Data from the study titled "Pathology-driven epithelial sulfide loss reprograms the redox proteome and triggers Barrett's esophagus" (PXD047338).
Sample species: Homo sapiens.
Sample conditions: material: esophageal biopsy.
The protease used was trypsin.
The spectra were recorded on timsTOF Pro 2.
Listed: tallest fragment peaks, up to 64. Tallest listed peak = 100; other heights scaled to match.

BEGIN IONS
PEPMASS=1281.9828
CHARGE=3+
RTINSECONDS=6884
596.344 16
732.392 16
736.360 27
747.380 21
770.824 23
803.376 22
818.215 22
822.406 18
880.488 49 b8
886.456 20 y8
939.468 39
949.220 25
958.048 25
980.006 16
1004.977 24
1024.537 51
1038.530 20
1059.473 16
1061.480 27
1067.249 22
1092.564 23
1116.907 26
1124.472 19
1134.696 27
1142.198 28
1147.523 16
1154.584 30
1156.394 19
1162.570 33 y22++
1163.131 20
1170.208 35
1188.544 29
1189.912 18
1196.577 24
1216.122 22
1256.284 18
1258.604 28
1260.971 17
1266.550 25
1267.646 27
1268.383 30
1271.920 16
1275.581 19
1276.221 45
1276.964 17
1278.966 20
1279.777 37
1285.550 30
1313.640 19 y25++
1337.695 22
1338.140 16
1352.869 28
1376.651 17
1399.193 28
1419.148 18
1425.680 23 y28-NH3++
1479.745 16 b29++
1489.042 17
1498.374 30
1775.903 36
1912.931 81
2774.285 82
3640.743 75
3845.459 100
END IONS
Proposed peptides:
#1 LGQRPLSQPAGISTNPFM(+15.99)TGPSSSPFASKPPTTNPFL | low, 60%
#2 another sequence or form | low, 40%
Precursor neutral mass: 3842.927 Da